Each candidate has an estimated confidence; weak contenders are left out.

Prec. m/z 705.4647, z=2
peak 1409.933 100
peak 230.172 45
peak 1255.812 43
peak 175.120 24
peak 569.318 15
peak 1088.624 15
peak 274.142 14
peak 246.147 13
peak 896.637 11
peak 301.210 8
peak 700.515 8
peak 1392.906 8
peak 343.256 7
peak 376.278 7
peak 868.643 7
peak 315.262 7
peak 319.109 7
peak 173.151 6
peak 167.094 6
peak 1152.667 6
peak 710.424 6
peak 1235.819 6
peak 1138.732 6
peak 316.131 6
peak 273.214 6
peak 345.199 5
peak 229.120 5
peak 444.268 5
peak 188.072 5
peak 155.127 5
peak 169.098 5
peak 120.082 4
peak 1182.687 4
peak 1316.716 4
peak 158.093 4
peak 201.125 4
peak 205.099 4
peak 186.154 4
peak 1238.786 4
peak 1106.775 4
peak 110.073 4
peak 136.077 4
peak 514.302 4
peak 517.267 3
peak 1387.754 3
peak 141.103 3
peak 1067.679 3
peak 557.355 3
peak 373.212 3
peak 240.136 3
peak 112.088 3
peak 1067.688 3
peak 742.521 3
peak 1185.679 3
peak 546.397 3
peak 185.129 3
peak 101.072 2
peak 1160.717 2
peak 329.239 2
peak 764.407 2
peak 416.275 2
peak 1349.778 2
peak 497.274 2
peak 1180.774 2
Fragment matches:
ion	m/z
immonium R-NH3	112.09
y1-NH3	158.09
y1	175.12
cleaved tag	230.17
a1	315.26
b1	343.26
y4-NH3	497.27
y4	514.30
b2	700.52
y6	710.42
a4	868.64
b4	896.64
y7	1067.68
b6	1106.78
b7	1235.82
parent	1409.93
Sequences that fit: {"[+229.1629]-IK[+229.1629]PVPLER": "confident, 98%"}
Chemical formula: C60[13C]8H118N14[15N]2O15
Monoisotopic mass: 1408.9172 Da
Backbone bonds with an ion: 5 of 7
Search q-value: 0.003
Taxon: Cupriavidus necator
Observed mass: 1408.915 Da
Order not shown by the fragments: P3-V4, P5-L6

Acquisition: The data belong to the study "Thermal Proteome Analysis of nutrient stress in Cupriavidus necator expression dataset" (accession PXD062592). This one is from Cupriavidus necator H16. The digesting enzyme was trypsin. Which instrument? Q Exactive. These are deconvoluted peaks, so an ion of higher charge, the precursor included, can appear at its 1+ m/z.